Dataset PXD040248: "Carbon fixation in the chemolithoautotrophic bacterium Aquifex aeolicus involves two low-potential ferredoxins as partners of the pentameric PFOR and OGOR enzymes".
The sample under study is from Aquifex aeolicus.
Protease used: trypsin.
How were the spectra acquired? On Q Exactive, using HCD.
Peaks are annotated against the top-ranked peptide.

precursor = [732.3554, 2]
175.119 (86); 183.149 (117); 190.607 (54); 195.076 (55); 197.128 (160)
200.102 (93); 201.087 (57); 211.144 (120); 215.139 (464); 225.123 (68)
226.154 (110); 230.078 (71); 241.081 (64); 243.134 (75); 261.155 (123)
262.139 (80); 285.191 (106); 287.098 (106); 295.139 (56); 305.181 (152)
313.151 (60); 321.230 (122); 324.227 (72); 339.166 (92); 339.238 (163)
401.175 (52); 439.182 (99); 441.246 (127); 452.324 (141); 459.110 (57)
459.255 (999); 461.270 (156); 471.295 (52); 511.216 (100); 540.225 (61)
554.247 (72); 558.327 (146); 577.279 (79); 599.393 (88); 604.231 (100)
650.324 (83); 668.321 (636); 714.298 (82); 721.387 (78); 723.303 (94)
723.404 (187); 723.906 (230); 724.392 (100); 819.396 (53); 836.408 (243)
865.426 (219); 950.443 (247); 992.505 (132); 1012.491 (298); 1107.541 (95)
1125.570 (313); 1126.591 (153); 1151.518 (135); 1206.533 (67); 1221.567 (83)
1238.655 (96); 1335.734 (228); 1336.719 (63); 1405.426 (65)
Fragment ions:
- y2 +NK, 261.155
- y4 +PT, 459.255
- y5 +V, 558.327
- y6 +Y, 721.387
- y7 +D, 836.408
- y9 +GV, 992.505
- y10 +D, 1107.541
- y11 +N, 1221.567
- b2 +EI, 243.134
- y4-H2O, 441.246
- y7-NH3, 819.396
- b2-H2O, 225.123
- b3-H2O, 339.166
- b5-H2O, 511.216
- a2, 215.139
- NDG internal, 287.098
- PTN-H2O internal, 295.139
- PTN internal, 313.151
Rank 1: EINDGVDYVPTNK
Match probability: 99%
Not ruled out: none found
Mods: none
Molecular formula: C63H98N16O24
Explained intensity: 34%
Bonds covered: 8 of 12
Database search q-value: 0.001
Protein: Peptide transporter CstA (cstA, O67304)
Residues: 42-54
Residues whose order the peaks leave open: E1-I2, G5-V6, P10-T11, N12-K13
Likely interfering peptide: KPILFSTTDGVGTK (2+), giving b2 226.154, y3 305.181, b3 339.238, b4 452.324, y5 461.270, b5 599.393, y9 865.426, y10 1012.491, y11 1125.570, y12 1238.655